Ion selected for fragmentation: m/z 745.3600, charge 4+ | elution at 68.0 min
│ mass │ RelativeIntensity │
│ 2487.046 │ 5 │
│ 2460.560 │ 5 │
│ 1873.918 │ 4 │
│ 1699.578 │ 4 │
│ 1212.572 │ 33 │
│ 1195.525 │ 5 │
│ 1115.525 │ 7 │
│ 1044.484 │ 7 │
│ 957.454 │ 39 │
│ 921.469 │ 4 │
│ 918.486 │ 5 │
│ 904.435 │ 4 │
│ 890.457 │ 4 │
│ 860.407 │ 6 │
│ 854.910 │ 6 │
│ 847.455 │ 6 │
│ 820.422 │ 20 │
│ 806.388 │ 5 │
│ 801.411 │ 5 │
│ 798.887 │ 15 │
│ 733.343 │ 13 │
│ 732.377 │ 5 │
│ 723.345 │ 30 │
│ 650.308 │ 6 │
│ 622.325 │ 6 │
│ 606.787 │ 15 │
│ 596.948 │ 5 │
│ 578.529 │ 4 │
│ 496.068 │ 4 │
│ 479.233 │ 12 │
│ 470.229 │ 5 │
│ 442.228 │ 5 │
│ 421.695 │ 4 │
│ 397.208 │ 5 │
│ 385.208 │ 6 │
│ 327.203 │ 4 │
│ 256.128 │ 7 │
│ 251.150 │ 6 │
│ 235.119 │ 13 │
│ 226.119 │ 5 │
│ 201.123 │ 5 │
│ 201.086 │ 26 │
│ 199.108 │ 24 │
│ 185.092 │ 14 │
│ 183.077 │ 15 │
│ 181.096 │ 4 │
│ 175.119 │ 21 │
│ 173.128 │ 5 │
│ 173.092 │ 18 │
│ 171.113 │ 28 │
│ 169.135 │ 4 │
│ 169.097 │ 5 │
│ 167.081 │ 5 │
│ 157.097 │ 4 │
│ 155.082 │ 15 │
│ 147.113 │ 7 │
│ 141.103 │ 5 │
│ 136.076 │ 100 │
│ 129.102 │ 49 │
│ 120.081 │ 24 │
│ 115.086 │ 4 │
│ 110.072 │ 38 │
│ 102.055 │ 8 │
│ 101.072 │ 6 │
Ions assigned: y1 = 175.119, y3(2+) = 226.119, y6 = 723.345, y7 = 860.407, y8 = 957.454, y8(2+) = 479.233, y9 = 1044.484, y10 = 1115.525, y11 = 1212.572, y11(2+) = 606.787, y12(2+) = 650.308, y15(2+) = 798.887, y22(3+) = 806.388, b2 = 201.086, y7-H2O(2+) = 421.695, y8-H2O(2+) = 470.229, y16-NH3(2+) = 854.910, b2-H2O = 183.077, a1 = 102.055, a2 = 173.092, int(PA-CO) = 141.103, int(PS-CO) = 157.097, int(PS-H2O) = 167.081, int(PA) = 169.097, int(PT-CO) = 171.113, int(SL-CO) = 173.128, int(PT-H2O) = 181.096, int(PS) = 185.092, int(PT) = 199.108, int(SL) = 201.123, int(PH) = 235.119, int(LH) = 251.150, int(SPA) = 256.128, int(PTK) = 327.203, int(PSLS) = 385.208, int(PTPT) = 397.208, int(PTKD) = 442.228, imm. Q = 101.072, imm. H = 110.072, imm. F = 120.081, imm. Y = 136.076
Sequences that fit: {"EAYPTPTKDLHQ(deam)PSLSPASPHSQGFER": 0.65, "EAYPTPTKDLHQPSLSPASPHSQGFER at M+1": 0.25}
From protein: Oxysterol-binding protein-related protein 8 (OSBPL8, Q9BZF1)
Observed mass: 2977.411 Da

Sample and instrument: Taxon: Homo sapiens. The digest was prepared with trypsin. Fragmentation mode: HCD.